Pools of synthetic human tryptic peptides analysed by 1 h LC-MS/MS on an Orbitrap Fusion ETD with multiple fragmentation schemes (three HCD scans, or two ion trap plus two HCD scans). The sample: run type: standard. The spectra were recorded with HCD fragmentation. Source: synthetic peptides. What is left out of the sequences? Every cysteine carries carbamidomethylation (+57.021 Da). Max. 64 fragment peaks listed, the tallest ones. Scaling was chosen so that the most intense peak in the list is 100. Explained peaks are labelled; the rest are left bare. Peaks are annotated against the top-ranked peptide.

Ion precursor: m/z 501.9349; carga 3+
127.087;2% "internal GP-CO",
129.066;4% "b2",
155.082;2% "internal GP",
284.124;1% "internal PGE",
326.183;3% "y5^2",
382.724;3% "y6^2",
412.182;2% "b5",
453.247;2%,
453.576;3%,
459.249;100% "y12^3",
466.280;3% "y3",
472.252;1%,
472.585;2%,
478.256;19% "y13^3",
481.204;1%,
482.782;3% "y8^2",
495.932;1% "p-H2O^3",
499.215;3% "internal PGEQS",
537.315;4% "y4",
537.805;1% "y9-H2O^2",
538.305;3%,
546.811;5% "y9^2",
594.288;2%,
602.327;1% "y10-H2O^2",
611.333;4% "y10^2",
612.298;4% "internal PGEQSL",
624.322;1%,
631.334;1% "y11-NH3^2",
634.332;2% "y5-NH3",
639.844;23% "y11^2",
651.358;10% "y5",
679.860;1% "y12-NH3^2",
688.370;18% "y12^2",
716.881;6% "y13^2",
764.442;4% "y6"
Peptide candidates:
1. AGPGEQSLLNAYRK (prob. 99%)
Molecular formula: C65H106N20O21
Error: -0.8 ppm
Measured neutral mass: 1502.783 Da
Stretches of unproven order: S7-L8, Y12-K14